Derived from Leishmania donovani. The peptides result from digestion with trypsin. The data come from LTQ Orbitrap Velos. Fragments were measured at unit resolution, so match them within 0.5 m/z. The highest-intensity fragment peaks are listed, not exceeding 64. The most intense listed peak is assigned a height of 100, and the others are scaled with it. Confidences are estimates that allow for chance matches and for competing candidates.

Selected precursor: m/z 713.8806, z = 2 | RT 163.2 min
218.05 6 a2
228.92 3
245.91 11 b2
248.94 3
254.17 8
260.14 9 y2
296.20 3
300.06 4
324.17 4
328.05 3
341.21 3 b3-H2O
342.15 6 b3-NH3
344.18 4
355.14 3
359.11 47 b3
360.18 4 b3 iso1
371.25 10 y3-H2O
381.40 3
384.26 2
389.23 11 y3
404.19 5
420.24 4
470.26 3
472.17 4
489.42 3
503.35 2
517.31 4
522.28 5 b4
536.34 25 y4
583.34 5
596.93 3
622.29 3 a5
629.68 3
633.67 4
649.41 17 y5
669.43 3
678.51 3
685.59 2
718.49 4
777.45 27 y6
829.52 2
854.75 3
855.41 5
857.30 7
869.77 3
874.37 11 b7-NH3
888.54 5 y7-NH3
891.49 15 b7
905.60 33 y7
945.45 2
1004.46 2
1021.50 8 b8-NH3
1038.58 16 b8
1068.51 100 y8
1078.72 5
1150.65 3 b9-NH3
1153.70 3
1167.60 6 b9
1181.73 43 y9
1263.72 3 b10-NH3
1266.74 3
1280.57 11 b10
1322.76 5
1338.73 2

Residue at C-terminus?
Lysine (K).

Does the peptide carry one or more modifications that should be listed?
No, there is none to report.

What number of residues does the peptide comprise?
A total of 11 residues.

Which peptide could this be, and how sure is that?
NMIYQQLFELK - secure, 99%